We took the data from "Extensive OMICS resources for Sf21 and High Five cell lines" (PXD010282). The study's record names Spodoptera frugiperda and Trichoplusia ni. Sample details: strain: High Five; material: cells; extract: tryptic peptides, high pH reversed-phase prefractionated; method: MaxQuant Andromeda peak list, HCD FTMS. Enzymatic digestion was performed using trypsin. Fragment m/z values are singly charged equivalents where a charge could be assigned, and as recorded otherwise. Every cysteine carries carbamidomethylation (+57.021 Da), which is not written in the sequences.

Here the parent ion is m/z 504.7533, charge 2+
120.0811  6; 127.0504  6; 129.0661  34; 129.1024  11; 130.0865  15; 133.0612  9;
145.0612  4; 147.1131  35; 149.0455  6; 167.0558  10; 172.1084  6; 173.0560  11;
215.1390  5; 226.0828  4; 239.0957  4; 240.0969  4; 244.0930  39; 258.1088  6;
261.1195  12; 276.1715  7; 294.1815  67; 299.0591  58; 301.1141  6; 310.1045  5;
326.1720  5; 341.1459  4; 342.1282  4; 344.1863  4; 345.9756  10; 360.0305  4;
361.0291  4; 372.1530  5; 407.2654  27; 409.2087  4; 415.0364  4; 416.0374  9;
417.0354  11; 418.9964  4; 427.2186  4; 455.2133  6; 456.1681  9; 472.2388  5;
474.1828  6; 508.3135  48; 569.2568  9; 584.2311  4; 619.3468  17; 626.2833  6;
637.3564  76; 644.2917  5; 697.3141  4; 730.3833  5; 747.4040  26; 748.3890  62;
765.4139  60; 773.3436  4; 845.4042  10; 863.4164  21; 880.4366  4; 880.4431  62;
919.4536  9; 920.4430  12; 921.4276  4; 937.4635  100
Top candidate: AGDQETLFK
Estimated probability: 60%
Competing matches: AGDQETIFK 35%
I/L variants: identical fragment masses.
Observed mass: 1007.492 Da
Assigned peaks for the leading candidate:
y8	937.4635
y5	637.3564
y2	294.1815
y6-NH3	748.3890
y7	880.4431
y6	765.4139
y4	508.3135
b3	244.0930
y1	147.1131
b2	129.0661
y3	407.2654
y6-H2O	747.4040
y7-NH3	863.4164
y5-H2O	619.3468
y1-NH3	130.0865
y8-NH3	920.4430
GD internal	173.0560
y1-H2O	129.1024
y8-H2O	919.4536
y2-H2O	276.1715
GDQ internal	301.1141
F immonium	120.0811
QE internal	258.1088
DQET internal	474.1828
b4	372.1530
TL internal	215.1390
QETL internal	472.2388
GD-CO internal	145.0612
QE-H2O internal	240.0969
b7-H2O	697.3141
b6-H2O	584.2311
b3-H2O	226.0828